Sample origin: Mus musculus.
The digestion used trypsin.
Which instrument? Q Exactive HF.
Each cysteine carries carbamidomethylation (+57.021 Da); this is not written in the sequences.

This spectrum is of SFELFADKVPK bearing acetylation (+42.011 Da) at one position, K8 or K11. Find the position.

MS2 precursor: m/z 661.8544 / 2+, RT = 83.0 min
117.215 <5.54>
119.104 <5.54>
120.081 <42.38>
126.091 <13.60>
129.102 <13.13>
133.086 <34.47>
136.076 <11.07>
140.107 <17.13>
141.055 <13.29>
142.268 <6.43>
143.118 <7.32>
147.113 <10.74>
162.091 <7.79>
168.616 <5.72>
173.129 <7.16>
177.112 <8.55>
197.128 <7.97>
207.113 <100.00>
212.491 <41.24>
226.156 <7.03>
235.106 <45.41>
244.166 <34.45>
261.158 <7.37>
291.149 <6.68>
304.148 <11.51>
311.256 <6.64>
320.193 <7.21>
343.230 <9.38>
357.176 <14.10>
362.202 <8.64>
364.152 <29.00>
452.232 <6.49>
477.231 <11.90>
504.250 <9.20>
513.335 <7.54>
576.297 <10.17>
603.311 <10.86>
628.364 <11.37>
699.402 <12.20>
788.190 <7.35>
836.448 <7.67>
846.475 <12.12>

The signal assigned to y1 at 147.113, y2 at 244.166 and y3 at 343.230 is compatible with K8 and not with K11. K8 bears the modification, and the peptide is SFELFADK(ac)VPK.

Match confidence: 99%
Fragment matches: 120.081 -> Imm-F; 126.091 -> Imm-K(ac)-NH3; 129.102 -> y1-H2O; 143.118 -> Imm-K(ac); 147.113 -> y1; 197.128 -> VP internal; 207.113 -> a2; 226.156 -> y2-H2O; 235.106 -> b2; 244.166 -> y2; 261.158 -> LF internal; 343.230 -> y3; 357.176 -> ADK(ac) internal; 364.152 -> b3; 477.231 -> b4; 513.335 -> y4; 628.364 -> y5; 699.402 -> y6; 846.475 -> y7